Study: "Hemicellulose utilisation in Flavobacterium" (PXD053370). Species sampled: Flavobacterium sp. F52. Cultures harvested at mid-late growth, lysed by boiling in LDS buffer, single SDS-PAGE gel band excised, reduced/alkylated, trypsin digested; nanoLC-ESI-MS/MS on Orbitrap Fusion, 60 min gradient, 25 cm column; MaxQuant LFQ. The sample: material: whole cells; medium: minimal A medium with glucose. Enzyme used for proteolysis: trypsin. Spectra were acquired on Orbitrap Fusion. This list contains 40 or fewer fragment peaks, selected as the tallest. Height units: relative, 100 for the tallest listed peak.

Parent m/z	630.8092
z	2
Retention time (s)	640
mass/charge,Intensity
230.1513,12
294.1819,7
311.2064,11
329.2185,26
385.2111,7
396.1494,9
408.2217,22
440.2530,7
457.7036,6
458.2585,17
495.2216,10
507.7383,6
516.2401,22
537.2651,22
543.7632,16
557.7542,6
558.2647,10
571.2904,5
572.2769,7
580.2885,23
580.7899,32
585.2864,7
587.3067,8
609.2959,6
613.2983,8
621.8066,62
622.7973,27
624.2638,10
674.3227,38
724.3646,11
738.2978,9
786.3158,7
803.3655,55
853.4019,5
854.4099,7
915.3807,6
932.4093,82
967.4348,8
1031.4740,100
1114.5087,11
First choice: TKVEEHENFK, probability 99%
Modified residues: none
Elemental formula: C55H85N15O19
Calculated monoisotopic mass: 1259.6146 Da
Precursor mass error: -8.5 ppm
Matched intensity: 83%
Observed mass: 1259.604 Da
Order taken from the database: none
Explained peaks:
  230.1513 b2
  294.1819 y2
  311.2064 b3-H2O
  329.2185 b3
  396.1494 internal EEH
  408.2217 y3
  440.2530 b4-H2O
  457.7036 y7-H2O^2
  458.2585 b4
  495.2216 internal VEEH
  516.2401 y8^2
  537.2651 y4
  557.7542 b9^2
  571.2904 y9-H2O^2
  580.2885 y9^2
  580.7899 y9^2 13C
  587.3067 b5
  621.8066 p-H2O^2
  674.3227 y5
  724.3646 b6
  803.3655 y6
  853.4019 b7
  915.3807 y7-NH3
  932.4093 y7
  967.4348 b8
  1031.4740 y8
  1114.5087 b9